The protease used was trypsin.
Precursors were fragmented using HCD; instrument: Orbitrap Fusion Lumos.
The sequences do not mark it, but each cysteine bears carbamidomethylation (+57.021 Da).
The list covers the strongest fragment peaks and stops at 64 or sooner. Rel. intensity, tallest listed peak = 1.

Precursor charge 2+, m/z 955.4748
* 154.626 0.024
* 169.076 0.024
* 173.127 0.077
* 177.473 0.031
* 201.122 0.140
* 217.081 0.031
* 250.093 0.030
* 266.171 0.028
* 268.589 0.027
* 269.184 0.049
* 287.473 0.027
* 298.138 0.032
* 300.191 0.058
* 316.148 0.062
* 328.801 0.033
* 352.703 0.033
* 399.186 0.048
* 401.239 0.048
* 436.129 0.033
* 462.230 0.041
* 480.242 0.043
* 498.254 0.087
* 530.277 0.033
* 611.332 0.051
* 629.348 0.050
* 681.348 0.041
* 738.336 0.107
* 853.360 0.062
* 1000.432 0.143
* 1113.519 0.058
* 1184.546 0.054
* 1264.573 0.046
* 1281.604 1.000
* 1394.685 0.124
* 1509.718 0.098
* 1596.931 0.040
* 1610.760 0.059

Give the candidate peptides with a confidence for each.
1. SLVTDLPAIFDQ(deam)FSEAR: very likely, 95%

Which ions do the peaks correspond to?
173.127 a_2 | 201.122 b_2 | 217.081 internal-TD | 298.138 internal-VTD-H2O | 300.191 b_3 | 316.148 internal-VTD | 401.239 b_4 | 462.230 y_4 | 498.254 b_5-H2O | 611.332 b_6-H2O | 629.348 b_6 | 738.336 y_6 | 853.360 y_7 | 1000.432 y_8 | 1113.519 y_9 | 1184.546 y_10 | 1264.573 y_11-NH3 | 1281.604 y_11 | 1394.685 y_12 | 1509.718 y_13 | 1610.760 y_14